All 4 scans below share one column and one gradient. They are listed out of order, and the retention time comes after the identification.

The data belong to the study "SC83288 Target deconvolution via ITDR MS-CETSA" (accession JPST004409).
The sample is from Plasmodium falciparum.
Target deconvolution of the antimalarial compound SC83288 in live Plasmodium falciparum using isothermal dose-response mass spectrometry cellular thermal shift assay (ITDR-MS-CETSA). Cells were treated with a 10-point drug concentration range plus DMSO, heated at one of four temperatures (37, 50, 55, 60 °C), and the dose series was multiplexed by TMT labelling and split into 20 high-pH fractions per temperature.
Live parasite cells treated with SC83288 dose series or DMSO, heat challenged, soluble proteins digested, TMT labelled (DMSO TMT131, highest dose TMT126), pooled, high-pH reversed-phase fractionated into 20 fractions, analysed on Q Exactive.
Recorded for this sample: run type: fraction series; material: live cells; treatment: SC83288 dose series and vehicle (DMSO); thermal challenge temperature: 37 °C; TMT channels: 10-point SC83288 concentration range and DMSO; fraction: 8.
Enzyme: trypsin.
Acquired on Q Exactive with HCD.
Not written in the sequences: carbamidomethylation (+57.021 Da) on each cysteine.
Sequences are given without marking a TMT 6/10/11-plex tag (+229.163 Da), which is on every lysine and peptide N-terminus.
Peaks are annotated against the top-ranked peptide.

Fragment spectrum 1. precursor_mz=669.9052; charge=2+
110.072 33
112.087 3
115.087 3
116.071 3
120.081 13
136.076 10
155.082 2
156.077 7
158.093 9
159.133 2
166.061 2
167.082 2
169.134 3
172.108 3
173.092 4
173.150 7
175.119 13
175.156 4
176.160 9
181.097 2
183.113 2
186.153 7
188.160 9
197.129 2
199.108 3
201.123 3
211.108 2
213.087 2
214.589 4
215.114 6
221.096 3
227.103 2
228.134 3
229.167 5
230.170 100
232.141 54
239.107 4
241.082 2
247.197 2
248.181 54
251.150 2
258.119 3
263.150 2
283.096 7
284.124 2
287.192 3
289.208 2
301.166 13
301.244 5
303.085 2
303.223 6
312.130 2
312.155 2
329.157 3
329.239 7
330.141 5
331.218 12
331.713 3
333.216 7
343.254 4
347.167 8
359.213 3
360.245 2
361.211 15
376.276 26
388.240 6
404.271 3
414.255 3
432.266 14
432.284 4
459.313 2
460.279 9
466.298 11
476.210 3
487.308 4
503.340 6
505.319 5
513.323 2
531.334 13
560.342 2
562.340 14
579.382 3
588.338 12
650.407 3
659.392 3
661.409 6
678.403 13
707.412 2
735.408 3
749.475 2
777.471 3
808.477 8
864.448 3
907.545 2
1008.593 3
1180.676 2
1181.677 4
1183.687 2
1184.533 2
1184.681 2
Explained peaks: 120.081 F immonium | 230.170 intact tag | 303.223 a1 | 331.218 b1 | 376.276 y1 | 404.271 a2 | 414.255 b2-H2O | 432.266 b2 | 487.308 y2-H2O | 503.340 a3 | 505.319 y2 | 513.323 b3-H2O | 531.334 b3 | 562.340 y3 | 650.407 a4 | 661.409 y4 | 678.403 b4 | 749.475 a5 | 777.471 b5 | 808.477 y5 | 907.545 y6 | 1008.593 y7
Putative peptide: TTVFVGEK
Estimated confidence: 99%
RT (min): 40.6

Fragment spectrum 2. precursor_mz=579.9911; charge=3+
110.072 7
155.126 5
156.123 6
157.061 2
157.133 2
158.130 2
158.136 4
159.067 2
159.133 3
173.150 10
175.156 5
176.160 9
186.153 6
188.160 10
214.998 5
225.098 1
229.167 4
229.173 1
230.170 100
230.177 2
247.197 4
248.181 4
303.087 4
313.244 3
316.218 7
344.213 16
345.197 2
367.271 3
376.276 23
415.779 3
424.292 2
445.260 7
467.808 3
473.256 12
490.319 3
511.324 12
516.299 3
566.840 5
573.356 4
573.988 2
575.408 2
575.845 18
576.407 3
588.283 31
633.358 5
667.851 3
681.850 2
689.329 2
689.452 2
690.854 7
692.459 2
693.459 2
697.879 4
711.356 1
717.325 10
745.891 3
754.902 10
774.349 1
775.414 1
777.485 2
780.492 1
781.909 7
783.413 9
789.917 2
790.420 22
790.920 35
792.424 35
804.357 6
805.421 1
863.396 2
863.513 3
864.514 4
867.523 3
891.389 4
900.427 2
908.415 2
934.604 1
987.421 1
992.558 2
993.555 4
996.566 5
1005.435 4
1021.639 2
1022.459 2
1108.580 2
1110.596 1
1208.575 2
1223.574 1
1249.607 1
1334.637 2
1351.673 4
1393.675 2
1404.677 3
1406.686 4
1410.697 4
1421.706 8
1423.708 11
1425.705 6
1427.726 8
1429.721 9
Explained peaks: 230.170 intact tag | 316.218 a1 | 344.213 b1 | 367.271 y2^2 | 376.276 y1 | 415.779 y3-NH3^2 | 424.292 y3^2 | 445.260 a2 | 467.808 y4^2 | 473.256 b2 | 511.324 y5^2 | 566.840 y6-H2O^2 | 573.988 prec-H2O^3 | 575.845 y6^2 | 588.283 b3 | 633.358 y7^2 | 681.850 b8^2 | 689.329 a4 | 697.879 y8^2 | 717.325 b4 | 804.357 b5 | 863.396 a6 | 891.389 b6 | 934.604 y4 | 987.421 b7-H2O | 1005.435 b7 | 1021.639 y5
Putative peptide: NEDESSNKK
Estimated confidence: 99%
RT (min): 21.8

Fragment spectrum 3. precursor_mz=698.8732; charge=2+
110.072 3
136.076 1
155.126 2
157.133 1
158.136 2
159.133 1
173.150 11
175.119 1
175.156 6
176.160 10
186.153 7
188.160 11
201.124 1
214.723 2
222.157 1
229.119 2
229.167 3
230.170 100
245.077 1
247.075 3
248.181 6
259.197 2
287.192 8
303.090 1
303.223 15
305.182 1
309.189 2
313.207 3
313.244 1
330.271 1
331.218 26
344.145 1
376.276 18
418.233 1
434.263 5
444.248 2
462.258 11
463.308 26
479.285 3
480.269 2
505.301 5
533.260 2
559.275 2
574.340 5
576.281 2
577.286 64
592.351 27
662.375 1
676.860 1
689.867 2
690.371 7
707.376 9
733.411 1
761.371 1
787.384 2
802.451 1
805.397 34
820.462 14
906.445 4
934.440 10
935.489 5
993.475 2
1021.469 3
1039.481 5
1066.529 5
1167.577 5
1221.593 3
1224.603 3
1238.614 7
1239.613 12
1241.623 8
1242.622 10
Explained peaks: 201.124 internal DL-CO | 229.119 internal DL | 230.170 intact tag | 245.077 internal DE | 247.075 internal MD | 303.223 a1 | 331.218 b1 | 344.145 internal DLD | 376.276 y1 | 434.263 a2 | 444.248 b2-H2O | 462.258 b2 | 463.308 y2 | 559.275 b3-H2O | 574.340 y3-H2O | 577.286 b3 | 592.351 y3 | 662.375 a4 | 689.867 prec-H2O^2 | 690.371 b4 | 707.376 y4 | 787.384 b5-H2O | 802.451 y5-H2O | 805.397 b5 | 820.462 y5 | 906.445 a6 | 934.440 b6 | 935.489 y6 | 993.475 a7 | 1021.469 b7 | 1066.529 y7
Putative peptide: TMDLDESK
Estimated confidence: 99%
RT (min): 37.8

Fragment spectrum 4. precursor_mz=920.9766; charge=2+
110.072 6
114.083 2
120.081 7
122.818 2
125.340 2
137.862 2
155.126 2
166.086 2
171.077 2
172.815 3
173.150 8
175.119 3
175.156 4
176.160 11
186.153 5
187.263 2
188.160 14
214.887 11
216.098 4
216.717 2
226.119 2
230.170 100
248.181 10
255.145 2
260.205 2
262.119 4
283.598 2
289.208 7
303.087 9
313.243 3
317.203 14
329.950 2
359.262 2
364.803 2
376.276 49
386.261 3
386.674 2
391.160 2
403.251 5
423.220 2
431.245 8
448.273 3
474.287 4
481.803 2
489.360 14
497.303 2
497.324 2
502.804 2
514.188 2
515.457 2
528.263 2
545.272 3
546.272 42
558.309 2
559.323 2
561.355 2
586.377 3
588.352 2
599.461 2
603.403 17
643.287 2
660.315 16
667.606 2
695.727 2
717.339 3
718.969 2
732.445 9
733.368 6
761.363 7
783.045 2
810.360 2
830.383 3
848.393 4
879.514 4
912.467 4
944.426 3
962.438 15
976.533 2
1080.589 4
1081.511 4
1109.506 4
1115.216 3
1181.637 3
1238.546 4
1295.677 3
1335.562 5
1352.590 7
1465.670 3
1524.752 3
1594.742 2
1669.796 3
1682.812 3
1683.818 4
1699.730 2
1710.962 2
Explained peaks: 120.081 F immonium | 216.098 internal NT | 230.170 intact tag | 262.119 internal NF | 289.208 a1 | 317.203 b1 | 376.276 y1 | 391.160 internal NFE | 403.251 a2 | 431.245 b2 | 489.360 y2 | 528.263 b3-H2O | 546.272 b3 | 586.377 y3-NH3 | 603.403 y3 | 643.287 b4-NH3 | 660.315 b4 | 732.445 y4 | 733.368 a5 | 761.363 b5 | 830.383 b6-H2O | 848.393 b6 | 879.514 y5 | 912.467 prec-NH3^2 | 944.426 b7-H2O | 962.438 b7 | 976.533 y6-NH3 | 1080.589 y7 | 1081.511 a8 | 1109.506 b8 | 1181.637 y8 | 1238.546 b9 | 1295.677 y9 | 1335.562 b10-NH3 | 1352.590 b10 | 1465.670 b11 | 1524.752 y11
Putative peptide: SNDNTSNFENIK
Estimated confidence: 99%
RT (min): 37.5